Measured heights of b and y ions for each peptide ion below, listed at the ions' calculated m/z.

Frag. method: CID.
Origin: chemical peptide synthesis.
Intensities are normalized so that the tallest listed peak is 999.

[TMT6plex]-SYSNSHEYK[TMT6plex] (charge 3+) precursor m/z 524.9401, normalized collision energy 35
317.202 10 b(1)
376.276 410 y(1)
403.224 150 y(4)++
446.740 180 y(5)++
453.219 559 b(6)++
480.266 110 b(2)
503.761 999 y(6)++
517.741 310 b(7)++
539.339 749 y(2)
547.277 20 y(7)++
567.298 30 b(3)
599.272 120 b(8)++
628.809 30 y(8)++
668.382 599 y(3)
681.341 60 b(4)
768.373 100 b(5)
805.441 40 y(4)
892.473 40 y(5)
905.431 30 b(6)
1006.516 10 y(6)

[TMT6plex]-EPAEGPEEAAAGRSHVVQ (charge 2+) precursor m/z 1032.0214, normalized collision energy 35
359.213 350 b(1)
456.266 50 b(2)
482.272 20 y(4)
527.303 110 b(3)
569.304 20 y(5)
656.345 410 b(4)
675.842 60 y(13)++
704.352 40 y(14)++
713.367 120 b(5)
725.405 30 y(6)
747.873 100 b(13)++
768.874 20 y(15)++
782.427 180 y(7)
791.389 30 b(14)++
810.419 20 b(6)
853.464 480 y(8)
859.918 470 b(15)++
909.453 999 b(16)++
924.501 140 y(9)
939.462 170 b(7)
958.987 689 b(17)++
995.538 290 y(10)
1068.505 200 b(8)
1124.581 200 y(11)
1139.542 90 b(9)
1210.579 110 b(10)
1253.623 20 y(12)
1281.616 90 b(11)
1338.637 30 b(12)
1350.676 170 y(13)
1407.698 579 y(14)
1494.739 50 b(13)
1536.740 60 y(15)
1581.771 20 b(14)
1607.777 30 y(16)
1704.830 539 y(17)
1817.898 20 b(16)

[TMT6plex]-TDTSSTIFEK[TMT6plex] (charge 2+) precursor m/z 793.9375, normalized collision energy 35
331.218 140 b(1)
376.276 539 y(1)
446.245 999 b(2)
505.318 280 y(2)
547.292 160 b(3)
634.325 180 b(4)
652.387 739 y(3)
721.357 160 b(5)
765.471 290 y(4)
822.404 270 b(6)
866.518 230 y(5)
935.488 380 b(7)
953.551 280 y(6)
1040.583 280 y(7)
1082.557 270 b(8)
1141.630 889 y(8)
1211.599 420 b(9)
1256.657 210 y(9)

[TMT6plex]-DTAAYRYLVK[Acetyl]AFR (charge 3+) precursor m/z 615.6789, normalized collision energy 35
175.119 30 y(1)
322.187 30 y(2)
345.197 180 b(1)
393.224 90 y(3)
446.245 60 b(2)
454.245 470 b(6)++
517.282 140 b(3)
535.777 40 b(7)++
547.827 40 y(8)++
563.330 230 y(4)
588.319 599 b(4)
592.319 140 b(8)++
629.359 40 y(9)++
641.853 110 b(9)++
662.398 230 y(5)
664.877 60 y(10)++
700.396 140 y(11)++
726.906 619 b(10)++
751.382 939 b(5)
762.425 999 b(11)++
775.482 240 y(6)
835.959 410 b(12)++
938.546 340 y(7)
1282.699 60 b(9)

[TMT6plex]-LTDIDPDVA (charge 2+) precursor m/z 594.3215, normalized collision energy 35
343.254 100 b(1)
401.203 500 y(4)
516.230 200 y(5)
559.329 200 b(3)
672.413 300 b(4)
787.440 999 b(5)
999.520 900 b(7)

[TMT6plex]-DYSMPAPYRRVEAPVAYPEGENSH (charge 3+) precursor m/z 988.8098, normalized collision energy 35
345.197 231 b(1)
543.216 231 y(5)
595.292 154 b(3)
726.333 307 b(4)
733.874 231 b(10)++
769.311 538 y(7)
783.408 154 b(11)++
823.386 77 b(5)
827.895 154 y(15)++
847.930 999 b(12)++
883.448 154 b(13)++
894.423 154 b(6)
905.945 77 y(16)++
931.975 538 b(14)++
932.374 231 y(8)
1003.412 231 y(9)
1017.027 307 b(16)++
1036.003 77 y(18)++
1098.559 768 b(17)++
1120.048 154 y(20)++
1147.085 77 b(18)++
1185.568 77 y(21)++
1199.533 154 y(11)
1211.607 384 b(19)++
1229.084 154 y(22)++
1240.118 154 b(20)++
1270.570 231 y(12)
1304.639 384 b(21)++
1310.640 691 b(9)
1361.660 154 b(22)++
1405.176 768 b(23)++

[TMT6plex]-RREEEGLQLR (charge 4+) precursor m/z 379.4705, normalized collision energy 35
175.119 130 y(1)
288.203 390 y(2)
336.211 40 b(3)++
358.208 999 y(6)++
386.271 10 b(1)
400.732 340 b(4)++
416.262 519 y(3)
465.254 40 b(5)++
493.764 340 b(6)++
529.346 50 y(4)
542.372 100 b(2)
550.307 210 b(7)++
586.367 110 y(5)
614.336 80 b(8)++
715.410 40 y(6)
844.452 10 y(7)

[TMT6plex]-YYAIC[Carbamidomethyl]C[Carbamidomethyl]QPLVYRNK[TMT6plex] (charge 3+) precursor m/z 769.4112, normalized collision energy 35
376.276 166 y(1)
393.234 238 b(1)
405.245 48 y(4)++
454.779 48 y(5)++
490.319 143 y(2)
556.297 262 b(2)
559.848 357 y(7)++
623.877 71 y(8)++
627.334 404 b(3)
646.420 71 y(3)
703.892 214 y(9)++
740.418 500 b(4)
783.908 428 y(10)++
809.483 166 y(4)
840.450 357 y(11)++
875.968 309 y(12)++
900.449 190 b(5)
908.552 166 y(5)
957.500 999 y(13)++
965.979 71 b(13)++
1021.636 48 y(6)
1060.479 95 b(6)
1118.688 309 y(7)
1188.538 262 b(7)
1246.747 48 y(8)
1398.675 24 b(9)
1406.778 24 y(9)
1497.743 24 b(10)
1566.808 48 y(10)

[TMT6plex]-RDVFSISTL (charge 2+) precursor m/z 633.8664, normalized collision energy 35
233.150 122 y(2)
320.182 51 y(3)
374.221 122 b(4)++
386.271 122 b(1)
417.737 510 b(5)++
433.266 10 y(4)
474.279 418 b(6)++
501.298 540 b(2)
517.795 999 b(7)++
520.298 163 y(5)
568.319 826 b(8)++
600.367 143 b(3)
667.366 10 y(6)
747.435 194 b(4)
766.435 92 y(7)
834.467 163 b(5)
947.551 449 b(6)
1034.583 214 b(7)
1135.631 31 b(8)

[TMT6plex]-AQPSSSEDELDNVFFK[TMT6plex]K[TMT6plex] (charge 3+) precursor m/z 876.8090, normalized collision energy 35
301.207 100 b(1)
367.270 10 y(2)++
376.276 120 y(1)
429.266 350 b(2)
440.805 50 y(3)++
514.339 150 y(4)++
526.319 10 b(3)
563.873 70 y(5)++
613.351 80 b(4)
620.895 999 y(6)++
678.408 100 y(7)++
700.383 70 b(5)
733.534 150 y(2)
734.950 160 y(8)++
787.415 60 b(6)
799.471 420 y(9)++
856.985 80 y(10)++
880.602 90 y(3)
916.457 110 b(7)
921.506 30 y(11)++
965.022 70 y(12)++
1008.538 70 y(13)++
1027.670 440 y(4)
1031.484 320 b(8)
1052.054 70 y(14)++
1100.581 789 y(15)++
1126.739 160 y(5)
1160.527 170 b(9)
1164.610 50 y(16)++
1240.782 130 y(6)
1273.611 50 b(10)
1355.809 50 y(7)
1388.638 300 b(11)
1468.893 20 y(8)
1502.681 40 b(12)
1597.935 20 y(9)
1601.749 40 b(13)
1748.818 20 b(14)
1895.886 10 b(15)

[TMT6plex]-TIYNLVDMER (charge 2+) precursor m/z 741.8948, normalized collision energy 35
304.162 20 y(2)
331.218 170 b(1)
435.202 779 y(3)
444.302 190 b(2)
550.229 80 y(4)
607.365 120 b(3)
649.297 60 y(5)
721.408 370 b(4)
762.381 90 y(6)
834.492 300 b(5)
876.424 130 y(7)
933.561 240 b(6)
1039.488 330 y(8)
1048.588 999 b(7)
1152.572 220 y(9)
1179.628 90 b(8)
1308.671 190 b(9)

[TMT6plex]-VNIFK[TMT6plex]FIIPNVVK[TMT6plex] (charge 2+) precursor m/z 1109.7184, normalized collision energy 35
376.276 270 y(1)
443.282 40 b(2)
475.344 120 y(2)
506.342 20 y(7)++
556.366 60 b(3)
574.413 30 y(3)
579.876 20 y(8)++
604.384 60 b(6)++
660.926 150 b(7)++
688.456 90 y(4)
703.434 30 b(4)
717.468 200 b(8)++
758.505 90 y(9)++
765.994 50 b(9)++
785.508 999 y(5)
823.016 40 b(10)++
832.039 80 y(10)++
872.550 100 b(11)++
888.581 20 y(11)++
898.592 300 y(6)
922.084 20 b(12)++
945.603 210 y(12)++
1011.676 270 y(7)
1060.692 430 b(5)
1158.745 160 y(8)
1207.760 200 b(6)
1320.844 390 b(7)
1433.928 829 b(8)
1516.003 40 y(9)
1530.981 20 b(9)
1645.024 30 b(10)
1663.071 30 y(10)
1744.093 70 b(11)
1843.161 30 b(12)

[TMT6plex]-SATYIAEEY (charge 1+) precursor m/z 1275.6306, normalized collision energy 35
388.239 40 b(2)
489.287 150 b(3)
624.288 110 y(5)
652.350 440 b(4)
765.434 649 b(5)
836.472 460 b(6)
965.514 719 b(7)
1094.557 999 b(8)